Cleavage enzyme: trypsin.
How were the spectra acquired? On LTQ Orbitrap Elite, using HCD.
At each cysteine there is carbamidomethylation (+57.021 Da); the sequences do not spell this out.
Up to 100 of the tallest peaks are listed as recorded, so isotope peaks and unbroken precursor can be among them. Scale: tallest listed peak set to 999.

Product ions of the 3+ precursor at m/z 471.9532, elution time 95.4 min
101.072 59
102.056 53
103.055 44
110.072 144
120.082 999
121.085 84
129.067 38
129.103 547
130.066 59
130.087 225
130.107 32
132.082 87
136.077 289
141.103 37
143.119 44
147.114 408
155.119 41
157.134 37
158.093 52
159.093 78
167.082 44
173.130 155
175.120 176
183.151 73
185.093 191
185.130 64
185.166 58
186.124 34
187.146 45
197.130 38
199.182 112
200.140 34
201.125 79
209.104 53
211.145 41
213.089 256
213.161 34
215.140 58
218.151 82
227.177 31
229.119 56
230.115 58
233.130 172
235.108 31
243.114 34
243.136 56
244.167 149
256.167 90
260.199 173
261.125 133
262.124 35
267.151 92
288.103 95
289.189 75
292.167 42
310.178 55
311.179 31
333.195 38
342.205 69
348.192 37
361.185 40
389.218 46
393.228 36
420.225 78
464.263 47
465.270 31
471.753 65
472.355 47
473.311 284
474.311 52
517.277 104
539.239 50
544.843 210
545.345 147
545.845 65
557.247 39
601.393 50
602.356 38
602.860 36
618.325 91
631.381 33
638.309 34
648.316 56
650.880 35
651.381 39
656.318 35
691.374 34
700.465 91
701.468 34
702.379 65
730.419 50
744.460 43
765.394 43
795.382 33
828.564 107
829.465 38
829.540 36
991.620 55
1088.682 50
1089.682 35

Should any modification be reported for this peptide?
Modifications to report: none.

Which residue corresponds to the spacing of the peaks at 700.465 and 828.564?
The match is lysine (K): gap 128.099, residue mass 128.095.

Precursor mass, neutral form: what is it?
It is 1412.838 Da, since (m/z − 1.00728) × 3 gives that value.

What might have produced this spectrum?
IPDPYKVELVLK (99%)

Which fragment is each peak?
129.103 → y1-18
147.114 → y1
136.077 → imm Y
130.087 → y1-17
544.843 → y9(2+)
260.199 → y2
545.345 → y9(2+)+i
828.564 → y7
700.465 → y6
183.151 → a2
342.205 → internal-VEL
545.845 → y9(2+)+2i
991.620 → y8
102.056 → imm E
601.393 → y5
1088.682 → y9
730.419 → internal-PYKVEL
389.218 → internal-PYK
211.145 → b2
651.381 → y11(2+)+i
602.356 → y10(2+)
602.860 → y10(2+)+i
1089.682 → y9+i
650.880 → y11(2+)
701.468 → y6+i
130.107 → y1-18+i

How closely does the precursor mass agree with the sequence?
From the calculated m/z, 471.9499, an error of +7.0 ppm follows.